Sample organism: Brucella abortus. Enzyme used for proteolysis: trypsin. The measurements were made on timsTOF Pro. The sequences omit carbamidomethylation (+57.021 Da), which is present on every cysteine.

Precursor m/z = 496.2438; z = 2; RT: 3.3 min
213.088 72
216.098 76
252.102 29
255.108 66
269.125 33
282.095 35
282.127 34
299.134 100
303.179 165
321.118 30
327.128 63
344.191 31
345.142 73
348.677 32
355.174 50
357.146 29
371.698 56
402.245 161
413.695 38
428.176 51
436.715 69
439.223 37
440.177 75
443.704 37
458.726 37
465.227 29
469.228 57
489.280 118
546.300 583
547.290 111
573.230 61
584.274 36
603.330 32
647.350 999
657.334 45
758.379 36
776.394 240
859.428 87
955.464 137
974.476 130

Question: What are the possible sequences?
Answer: GGTETGSVQR (prob. 99%)

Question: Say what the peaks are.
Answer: 647.350 is y6, 546.300 is y5, 776.394 is y7, 303.179 is y2, 402.245 is y3, 489.280 is y4, 859.428 is y8-H2O, 216.098 is b3, 345.142 is b4, 327.128 is b4-H2O, 428.176 is b5-H2O, 439.223 is y8(2+), 458.726 is y9-H2O(2+), 758.379 is y7-H2O